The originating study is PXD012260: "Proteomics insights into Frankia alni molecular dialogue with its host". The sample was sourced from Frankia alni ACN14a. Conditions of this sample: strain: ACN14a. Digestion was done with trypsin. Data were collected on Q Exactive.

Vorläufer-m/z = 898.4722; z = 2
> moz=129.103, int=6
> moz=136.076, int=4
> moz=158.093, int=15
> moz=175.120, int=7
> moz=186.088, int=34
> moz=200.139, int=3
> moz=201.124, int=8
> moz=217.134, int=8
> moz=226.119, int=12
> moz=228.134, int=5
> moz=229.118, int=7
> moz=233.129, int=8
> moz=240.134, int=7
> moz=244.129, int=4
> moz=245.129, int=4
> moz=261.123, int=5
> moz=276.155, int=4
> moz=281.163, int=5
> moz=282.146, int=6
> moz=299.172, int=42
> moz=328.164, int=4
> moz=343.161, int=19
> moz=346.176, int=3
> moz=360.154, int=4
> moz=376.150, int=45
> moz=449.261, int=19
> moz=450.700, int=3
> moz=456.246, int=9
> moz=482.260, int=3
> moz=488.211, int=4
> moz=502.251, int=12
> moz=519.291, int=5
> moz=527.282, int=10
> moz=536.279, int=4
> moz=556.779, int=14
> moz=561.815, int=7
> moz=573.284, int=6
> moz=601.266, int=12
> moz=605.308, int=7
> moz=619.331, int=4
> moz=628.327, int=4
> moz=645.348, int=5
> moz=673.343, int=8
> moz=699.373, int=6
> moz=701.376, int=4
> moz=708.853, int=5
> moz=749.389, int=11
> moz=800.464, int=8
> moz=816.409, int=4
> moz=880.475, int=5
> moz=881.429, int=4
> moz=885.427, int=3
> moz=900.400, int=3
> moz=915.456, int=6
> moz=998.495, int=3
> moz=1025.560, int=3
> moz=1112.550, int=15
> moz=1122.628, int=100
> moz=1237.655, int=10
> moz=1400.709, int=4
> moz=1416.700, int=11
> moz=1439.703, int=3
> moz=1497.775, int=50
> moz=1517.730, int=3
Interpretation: NAIPYDPQPPAISSGIR (firm)
Modified residues: none
Calculated monoisotopic mass: 1794.9264 Da
Error: +1.9 ppm
Matched intensity: 64%
Cleavages seen: 9 of 16
Peaks accounted for: {"y11": 1122.628, "y14": 1497.775, "int. PYD": 376.150, "b3": 299.172, "b2": 186.088, "y9^2+": 449.261, "a2": 158.093, "int. PQ": 226.119, "int. PYDPQ": 601.266, "y14^2+": 749.389, "y12": 1237.655, "int. PAISS": 456.246, "int. PY-28": 233.129, "y8": 800.464, "int. IS": 201.124, "y11^2+": 561.815, "y1": 175.120, "b3-17": 282.146, "b3-18": 281.163, "y5": 519.291, "int. PY": 261.123, "y13": 1400.709, "y12^2+": 619.331, "immonium Y": 136.076}